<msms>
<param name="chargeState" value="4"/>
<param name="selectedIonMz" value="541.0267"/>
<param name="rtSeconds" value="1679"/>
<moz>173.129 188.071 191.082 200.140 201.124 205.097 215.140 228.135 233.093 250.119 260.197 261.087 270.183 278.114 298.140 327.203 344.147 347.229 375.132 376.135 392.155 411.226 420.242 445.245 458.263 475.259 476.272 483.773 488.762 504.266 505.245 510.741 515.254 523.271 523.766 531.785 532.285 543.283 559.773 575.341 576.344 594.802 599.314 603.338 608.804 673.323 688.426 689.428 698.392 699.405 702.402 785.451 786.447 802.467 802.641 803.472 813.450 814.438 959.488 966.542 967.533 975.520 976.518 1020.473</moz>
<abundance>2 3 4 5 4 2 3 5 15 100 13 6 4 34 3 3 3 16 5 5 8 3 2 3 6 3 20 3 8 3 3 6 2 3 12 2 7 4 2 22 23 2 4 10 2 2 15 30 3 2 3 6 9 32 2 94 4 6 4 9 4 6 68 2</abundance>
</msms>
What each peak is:
260.197	y2
504.266	y4
603.338	y5
702.402	y6
1020.473	b9
510.741	b9(2+)
608.804	b11(2+)
673.323	b12(2+)
Candidates:
1. VHNDEKPEAPVENVVEDLK (prob. 90%)
PTMs: none
Formula: C93H149N25O34
Monoisotopic mass: 2160.0699 Da
Matched intensity: 6%
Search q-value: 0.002
Measured neutral mass: 2160.078 Da
Residues the ladder does not order: V1-A9, P10-V11, E16-D17, L18-K19

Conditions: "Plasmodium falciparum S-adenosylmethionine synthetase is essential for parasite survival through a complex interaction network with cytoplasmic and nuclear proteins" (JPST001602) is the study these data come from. Digestion enzyme: trypsin. The method of fragmentation was HCD.